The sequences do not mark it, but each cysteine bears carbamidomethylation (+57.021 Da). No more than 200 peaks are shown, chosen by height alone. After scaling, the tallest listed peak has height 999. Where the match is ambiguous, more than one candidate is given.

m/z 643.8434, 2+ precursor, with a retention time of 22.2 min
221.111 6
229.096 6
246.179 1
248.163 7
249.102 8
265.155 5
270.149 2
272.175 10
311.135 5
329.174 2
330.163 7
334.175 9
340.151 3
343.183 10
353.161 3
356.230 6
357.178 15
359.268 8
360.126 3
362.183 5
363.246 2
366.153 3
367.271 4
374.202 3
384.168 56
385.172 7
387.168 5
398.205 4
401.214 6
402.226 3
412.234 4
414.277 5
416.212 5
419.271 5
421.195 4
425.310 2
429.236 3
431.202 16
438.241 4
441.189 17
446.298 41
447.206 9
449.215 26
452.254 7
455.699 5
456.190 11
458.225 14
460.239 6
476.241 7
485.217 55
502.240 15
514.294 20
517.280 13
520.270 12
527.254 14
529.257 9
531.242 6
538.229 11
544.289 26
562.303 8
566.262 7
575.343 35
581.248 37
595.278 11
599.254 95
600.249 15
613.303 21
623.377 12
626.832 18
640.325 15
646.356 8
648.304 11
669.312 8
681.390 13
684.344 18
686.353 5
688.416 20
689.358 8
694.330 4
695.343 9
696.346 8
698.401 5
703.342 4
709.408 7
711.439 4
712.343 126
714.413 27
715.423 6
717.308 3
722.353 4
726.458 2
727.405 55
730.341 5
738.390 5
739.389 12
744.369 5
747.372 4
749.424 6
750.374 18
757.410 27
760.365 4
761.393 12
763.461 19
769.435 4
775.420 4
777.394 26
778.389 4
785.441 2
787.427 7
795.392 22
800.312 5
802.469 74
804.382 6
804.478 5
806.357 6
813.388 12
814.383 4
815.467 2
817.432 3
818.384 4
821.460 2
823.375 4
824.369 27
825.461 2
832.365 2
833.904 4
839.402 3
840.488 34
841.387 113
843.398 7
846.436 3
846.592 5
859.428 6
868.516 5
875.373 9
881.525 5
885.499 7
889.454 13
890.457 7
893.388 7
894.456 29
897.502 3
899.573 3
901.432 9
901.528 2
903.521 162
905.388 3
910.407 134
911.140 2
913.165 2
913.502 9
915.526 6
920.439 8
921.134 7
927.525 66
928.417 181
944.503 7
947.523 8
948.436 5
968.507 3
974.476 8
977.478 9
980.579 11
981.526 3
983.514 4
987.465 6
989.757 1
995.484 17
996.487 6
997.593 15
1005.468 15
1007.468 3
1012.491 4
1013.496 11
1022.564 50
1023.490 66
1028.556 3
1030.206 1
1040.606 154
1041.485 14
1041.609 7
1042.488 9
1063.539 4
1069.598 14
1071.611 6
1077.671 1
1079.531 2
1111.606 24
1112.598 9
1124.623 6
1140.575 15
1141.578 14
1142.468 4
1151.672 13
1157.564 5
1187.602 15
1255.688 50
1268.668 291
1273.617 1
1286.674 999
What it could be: {"[Formyl]-FAHTNIESLVK": "85%", "anything else": "15%"}
Modified residues: formylation on the N-terminus
Theoretical neutral mass: 1285.6667 Da
Explained intensity: 57%
Bonds covered: 9 of 10
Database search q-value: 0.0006
From protein: Protein disulfide-isomerase A3 (Pdia3, P27773)
Protein positions: 184-194
Species: Mus musculus
Neutral mass: 1285.672 Da
Order not shown by the fragments: A2-H3
Assigned peaks:
| m/z | ion |
|---|---|
| 1286.674 | p |
| 928.417 | b8 |
| 903.521 | y8 |
| 910.407 | b8-18 |
| 712.343 | b6 |
| 841.387 | b7 |
| 599.254 | b5 |
| 802.469 | y7 |
| 1023.490 | b9-18 |
| 384.168 | b3 |
| 485.217 | b4 |
| 1022.564 | y9-18 |
| 446.298 | y4 |
| 581.248 | b5-18 |
| 575.343 | y5 |
| 824.369 | b7-17 |
| 1111.606 | y10 |
| 688.416 | y6 |
| 684.344 | a6 |
| 357.178 | internal NIE |
| 1140.575 | b10 |
| 1041.485 | b9 |
| 1141.578 | b10 13C |
| 458.225 | internal TNIE |
| 813.388 | a7 |
| 456.190 | b8-17^2 |
| 1042.488 | b9 13C |
| 359.268 | y3 |
| 885.499 | y8-18 |
| 385.172 | b3 13C |
| 452.254 | y8^2 |
| 229.096 | b2-18 |
| 455.699 | b8-18^2 |
| 823.375 | b7-18 |
| 421.195 | b7^2 |
| 694.330 | b6-18 |
| 366.153 | b3-18 |
| 429.236 | internal ESLV |
| 785.441 | y7-17 |
| 246.179 | y2 |

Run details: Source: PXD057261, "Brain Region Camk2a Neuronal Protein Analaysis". The sample comes from Mus musculus. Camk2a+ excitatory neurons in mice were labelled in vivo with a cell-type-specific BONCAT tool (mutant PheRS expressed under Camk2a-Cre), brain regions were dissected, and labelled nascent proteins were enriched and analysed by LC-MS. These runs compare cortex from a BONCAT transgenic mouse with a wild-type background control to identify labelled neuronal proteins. Sample conditions: extract: BONCAT-labelled protein enrichment (DBCO beads). The peptides come from proteins digested with trypsin. Spectra from timsTOF Pro.